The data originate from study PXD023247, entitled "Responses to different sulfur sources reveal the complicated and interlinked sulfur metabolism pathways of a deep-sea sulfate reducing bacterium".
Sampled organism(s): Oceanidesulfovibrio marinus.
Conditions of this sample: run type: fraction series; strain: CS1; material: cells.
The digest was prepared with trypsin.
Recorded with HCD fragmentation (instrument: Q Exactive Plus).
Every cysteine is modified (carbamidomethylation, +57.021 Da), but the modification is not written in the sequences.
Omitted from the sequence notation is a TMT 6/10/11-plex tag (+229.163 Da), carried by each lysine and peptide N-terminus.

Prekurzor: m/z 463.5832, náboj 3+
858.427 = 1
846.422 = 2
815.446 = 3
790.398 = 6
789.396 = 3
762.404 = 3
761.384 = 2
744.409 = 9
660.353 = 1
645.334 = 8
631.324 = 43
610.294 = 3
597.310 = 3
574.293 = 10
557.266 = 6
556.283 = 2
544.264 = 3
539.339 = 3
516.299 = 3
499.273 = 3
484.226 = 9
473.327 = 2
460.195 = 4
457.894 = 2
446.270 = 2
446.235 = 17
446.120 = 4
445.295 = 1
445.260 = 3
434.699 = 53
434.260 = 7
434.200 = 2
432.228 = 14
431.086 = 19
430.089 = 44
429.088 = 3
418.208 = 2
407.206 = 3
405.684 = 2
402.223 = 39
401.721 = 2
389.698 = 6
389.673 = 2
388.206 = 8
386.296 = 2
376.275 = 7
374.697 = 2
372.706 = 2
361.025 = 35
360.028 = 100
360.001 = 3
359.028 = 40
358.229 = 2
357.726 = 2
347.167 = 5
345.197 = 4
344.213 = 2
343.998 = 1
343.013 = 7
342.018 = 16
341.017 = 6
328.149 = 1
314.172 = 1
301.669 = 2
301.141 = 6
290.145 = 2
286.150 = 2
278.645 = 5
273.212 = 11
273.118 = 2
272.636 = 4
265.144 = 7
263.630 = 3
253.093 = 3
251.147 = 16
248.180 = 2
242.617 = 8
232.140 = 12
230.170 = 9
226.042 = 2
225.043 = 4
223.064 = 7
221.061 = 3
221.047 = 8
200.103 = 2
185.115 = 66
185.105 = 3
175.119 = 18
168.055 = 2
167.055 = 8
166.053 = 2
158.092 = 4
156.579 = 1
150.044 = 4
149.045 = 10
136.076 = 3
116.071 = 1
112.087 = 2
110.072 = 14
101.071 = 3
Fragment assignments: {"immonium Q": 101.071, "immonium R-NH3": 112.087, "y1-NH3+": 158.092, "y1+": 175.119, "whole tag": 230.170, "y2-NH3+": 273.118, "y5-H2O++": 278.645, "y2+": 290.145, "b1+": 358.229, "b2+": 445.260, "y4+": 446.235, "b3-NH3+": 499.273, "b3+": 516.299, "y5-H2O+": 556.283, "y5-NH3+": 557.266, "y5+": 574.293, "b4+": 631.324, "y6+": 645.334, "b5+": 744.409, "b6+": 815.446}
First choice: QSADIAQGVDR
Chance of being right: 99%
Could also be: none in contention
Modifications: only the fixed ones
Elemental formula: C54[13C]4H98N17[15N]O21
Calculated monoisotopic mass: 1387.7258 Da
Cleavages seen: 9 of 10
Protein match: S-adenosylmethionine synthase (metK, A0A6P1ZJX8)
Protein positions: 103-113
Protein's organism: Oceanidesulfovibrio marinus
Precursor neutral mass: 1387.728 Da